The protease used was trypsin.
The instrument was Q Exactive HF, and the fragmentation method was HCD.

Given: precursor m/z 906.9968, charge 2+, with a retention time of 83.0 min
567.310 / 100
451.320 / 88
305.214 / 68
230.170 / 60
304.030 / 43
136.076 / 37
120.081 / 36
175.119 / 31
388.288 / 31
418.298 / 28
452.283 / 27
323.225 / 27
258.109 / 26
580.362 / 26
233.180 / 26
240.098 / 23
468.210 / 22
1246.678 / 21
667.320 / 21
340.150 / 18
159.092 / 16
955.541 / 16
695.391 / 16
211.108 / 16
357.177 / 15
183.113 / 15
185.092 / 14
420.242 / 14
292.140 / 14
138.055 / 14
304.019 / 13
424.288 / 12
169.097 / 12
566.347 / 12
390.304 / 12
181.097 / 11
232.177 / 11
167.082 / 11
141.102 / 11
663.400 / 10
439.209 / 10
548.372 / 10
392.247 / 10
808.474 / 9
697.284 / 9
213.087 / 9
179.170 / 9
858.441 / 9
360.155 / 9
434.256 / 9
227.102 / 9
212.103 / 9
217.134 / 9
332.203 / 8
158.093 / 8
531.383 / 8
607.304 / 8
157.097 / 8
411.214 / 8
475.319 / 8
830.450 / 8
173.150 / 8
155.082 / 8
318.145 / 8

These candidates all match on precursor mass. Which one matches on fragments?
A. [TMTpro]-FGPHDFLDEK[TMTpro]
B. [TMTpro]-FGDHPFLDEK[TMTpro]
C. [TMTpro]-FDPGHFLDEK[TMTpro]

Best fit: C
Matched b and y ions stand at 7 for A, 7 for B and 9 for C.

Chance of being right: 0.99
Matched peaks:
* 567.31 = b(2)
* 451.32 = y(1)
* 305.21 = whole tag
* 120.08 = imm(F)
* 452.28 = b(1)
* 580.36 = y(2)
* 1246.68 = y(8)
* 667.32 = int. PGHFLD
* 955.54 = y(5)
* 695.39 = y(3)
* 292.14 = int. PGH
* 424.29 = a(1)
* 439.21 = int. PGHF
* 808.47 = y(4)
* 858.44 = b(5)
* 830.45 = a(5)